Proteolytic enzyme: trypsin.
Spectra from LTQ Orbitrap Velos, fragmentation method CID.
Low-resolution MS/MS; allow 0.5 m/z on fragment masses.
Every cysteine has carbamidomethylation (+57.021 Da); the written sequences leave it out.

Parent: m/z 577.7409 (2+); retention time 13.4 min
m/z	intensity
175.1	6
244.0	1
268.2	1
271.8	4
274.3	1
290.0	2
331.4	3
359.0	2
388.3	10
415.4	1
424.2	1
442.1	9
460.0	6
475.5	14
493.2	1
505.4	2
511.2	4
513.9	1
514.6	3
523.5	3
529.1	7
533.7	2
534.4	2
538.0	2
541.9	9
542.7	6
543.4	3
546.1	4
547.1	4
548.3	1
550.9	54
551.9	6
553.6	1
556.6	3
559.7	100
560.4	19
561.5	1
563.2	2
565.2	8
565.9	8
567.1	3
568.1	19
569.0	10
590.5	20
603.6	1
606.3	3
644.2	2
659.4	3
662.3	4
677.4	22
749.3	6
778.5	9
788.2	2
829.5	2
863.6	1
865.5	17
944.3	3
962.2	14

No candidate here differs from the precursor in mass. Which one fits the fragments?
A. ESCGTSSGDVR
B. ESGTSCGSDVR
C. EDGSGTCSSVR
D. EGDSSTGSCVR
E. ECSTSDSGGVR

E: ECSTSDSGGVR. Count the b and y ions that match: 4 for A, 3 for B, 3 for C, 3 for D and 11 for E.

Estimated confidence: 99%
Labelled peaks:
- y7, 677.4
- y6, 590.5
- y9, 865.5
- y5, 475.5
- y4, 388.3
- y8, 778.5
- b5, 565.2
- b7-H2O, 749.3
- y1, 175.1
- b6-H2O, 662.3
- y3, 331.4
- y7-H2O, 659.4
- b2, 290.0
- y2, 274.3